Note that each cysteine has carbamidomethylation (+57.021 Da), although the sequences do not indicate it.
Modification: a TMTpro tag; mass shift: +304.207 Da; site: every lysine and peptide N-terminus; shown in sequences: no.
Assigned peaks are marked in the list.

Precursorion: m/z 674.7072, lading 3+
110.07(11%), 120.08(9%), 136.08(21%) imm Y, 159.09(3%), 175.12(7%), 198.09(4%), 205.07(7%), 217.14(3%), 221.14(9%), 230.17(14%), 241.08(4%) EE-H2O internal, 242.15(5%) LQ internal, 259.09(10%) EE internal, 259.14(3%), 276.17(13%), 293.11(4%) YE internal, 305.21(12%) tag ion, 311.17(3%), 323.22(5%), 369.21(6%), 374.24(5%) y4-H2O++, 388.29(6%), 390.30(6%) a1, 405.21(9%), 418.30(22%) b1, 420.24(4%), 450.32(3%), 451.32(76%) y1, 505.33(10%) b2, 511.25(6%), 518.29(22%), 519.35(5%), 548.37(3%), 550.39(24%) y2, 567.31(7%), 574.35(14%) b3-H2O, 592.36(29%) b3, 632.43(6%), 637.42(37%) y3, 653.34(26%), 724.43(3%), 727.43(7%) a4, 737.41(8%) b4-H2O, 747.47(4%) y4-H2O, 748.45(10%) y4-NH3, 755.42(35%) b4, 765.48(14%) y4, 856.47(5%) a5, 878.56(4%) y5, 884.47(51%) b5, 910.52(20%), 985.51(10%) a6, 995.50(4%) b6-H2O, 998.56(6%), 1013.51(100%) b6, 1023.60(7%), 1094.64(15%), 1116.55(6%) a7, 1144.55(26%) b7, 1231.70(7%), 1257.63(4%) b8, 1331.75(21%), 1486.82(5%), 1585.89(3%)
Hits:
1. LSSYEEMLQSVK	confident
PTMs: only the fixed ones
Formula: C77[13C]14H150N16[15N]4O28S
Calculated mass: 2021.1000 Da
Mass error: -0.1 ppm
Matched intensity: 66%
Cleavages seen: 11 of 11
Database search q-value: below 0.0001
Protein: Exocyst complex component 1 (Exoc1, Q8R3S6)
Organism: Mus musculus
Observed mass: 2021.100 Da
Residues the ladder does not order: none

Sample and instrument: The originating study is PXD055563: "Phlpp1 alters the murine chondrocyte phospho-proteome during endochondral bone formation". The sample under study is from Mus musculus. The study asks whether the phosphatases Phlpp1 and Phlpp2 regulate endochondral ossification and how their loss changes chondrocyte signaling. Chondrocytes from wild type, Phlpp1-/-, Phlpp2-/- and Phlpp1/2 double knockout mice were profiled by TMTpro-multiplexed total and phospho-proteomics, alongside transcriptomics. Sample conditions: material: chondrocytes; extract: total protein (unenriched); fraction: 09. Protease: trypsin. Acquisition was done on Orbitrap Fusion Lumos.